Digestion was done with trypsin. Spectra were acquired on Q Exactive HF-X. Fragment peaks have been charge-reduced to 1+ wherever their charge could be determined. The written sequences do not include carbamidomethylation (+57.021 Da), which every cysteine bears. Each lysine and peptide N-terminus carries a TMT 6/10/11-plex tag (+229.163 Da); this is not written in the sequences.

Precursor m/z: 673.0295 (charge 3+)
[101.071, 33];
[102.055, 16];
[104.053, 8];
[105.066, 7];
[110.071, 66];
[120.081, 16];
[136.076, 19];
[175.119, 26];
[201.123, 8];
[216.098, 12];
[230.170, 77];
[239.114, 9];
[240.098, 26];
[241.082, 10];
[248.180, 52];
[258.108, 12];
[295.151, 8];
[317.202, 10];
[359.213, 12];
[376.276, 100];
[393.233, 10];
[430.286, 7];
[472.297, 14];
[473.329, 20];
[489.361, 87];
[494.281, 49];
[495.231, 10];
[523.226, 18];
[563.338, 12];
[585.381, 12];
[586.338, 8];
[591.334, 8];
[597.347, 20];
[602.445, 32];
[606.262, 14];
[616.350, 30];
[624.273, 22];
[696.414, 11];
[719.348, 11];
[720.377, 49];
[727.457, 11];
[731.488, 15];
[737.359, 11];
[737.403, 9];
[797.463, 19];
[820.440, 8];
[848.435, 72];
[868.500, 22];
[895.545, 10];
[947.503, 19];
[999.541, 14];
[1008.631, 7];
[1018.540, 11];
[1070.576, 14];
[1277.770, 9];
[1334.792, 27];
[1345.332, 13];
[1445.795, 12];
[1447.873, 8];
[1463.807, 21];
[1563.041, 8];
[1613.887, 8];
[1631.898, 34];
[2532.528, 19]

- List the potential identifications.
    YTPEQVAMATVTALHR | 99%

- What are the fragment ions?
  imm. Q at 101.071; imm. E at 102.055; imm. M at 104.053; imm. H at 110.071; imm. Y at 136.076; y1 at 175.119; whole tag at 230.170; y2-NH3 at 295.151; b1 at 393.233; b2 at 494.281; a3 at 563.338; b3 at 591.334; y5 at 597.347; y6 at 696.414; b4 at 720.377; y7 at 797.463; a5 at 820.440; b5 at 848.435; y8 at 868.500; b6 at 947.503; y9 at 999.541; b7 at 1018.540; y10 at 1070.576

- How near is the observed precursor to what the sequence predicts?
  Taking 673.0295 as the calculated m/z, the error equals +0.1 ppm.

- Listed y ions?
  y1, y5, y6, y7, y8, y9 and y10.